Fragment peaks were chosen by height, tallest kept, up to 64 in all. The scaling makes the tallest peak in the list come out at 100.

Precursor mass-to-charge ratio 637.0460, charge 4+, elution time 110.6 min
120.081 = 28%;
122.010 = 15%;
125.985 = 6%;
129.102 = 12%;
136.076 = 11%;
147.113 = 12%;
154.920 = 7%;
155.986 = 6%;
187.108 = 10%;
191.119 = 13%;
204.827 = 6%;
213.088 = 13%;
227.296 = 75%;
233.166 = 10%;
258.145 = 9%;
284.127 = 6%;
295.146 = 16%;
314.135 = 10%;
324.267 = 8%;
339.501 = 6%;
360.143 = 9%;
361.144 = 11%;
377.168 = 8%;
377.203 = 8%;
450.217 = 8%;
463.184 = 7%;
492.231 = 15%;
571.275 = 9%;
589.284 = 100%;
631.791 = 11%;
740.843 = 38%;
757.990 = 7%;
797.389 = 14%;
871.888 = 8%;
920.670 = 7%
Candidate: AFDEK[Carboxymethyl]LFTFHADIC[Methylthio]TLPDTEK, 35%; else anything else, 65%
Neutral mass: 2544.155 Da
Fragment matches: 120.081 (F immonium); 129.102 (y1-H2O); 147.113 (y1); 191.119 (a2); 213.088 (int(PD)); 258.145 (y2-H2O); 295.146 (y5^2); 314.135 (int(PDT)); 377.203 (y3); 463.184 (b4); 492.231 (y4); 571.275 (y5-H2O); 589.284 (y5); 740.843 (b12^2); 797.389 (b13^2); 871.888 (b14^2)

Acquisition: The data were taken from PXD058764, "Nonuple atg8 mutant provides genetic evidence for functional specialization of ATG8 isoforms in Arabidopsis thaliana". The sample analysed here came from Arabidopsis thaliana. Sample conditions: strain: Col-0; material: seedlings, 7-day-old; extract: streptavidin pull-down of biotinylated proteins, on-bead trypsin digest. Digestion was done with trypsin. Mass spectrometer Orbitrap Exploris 480, fragmentation HCD.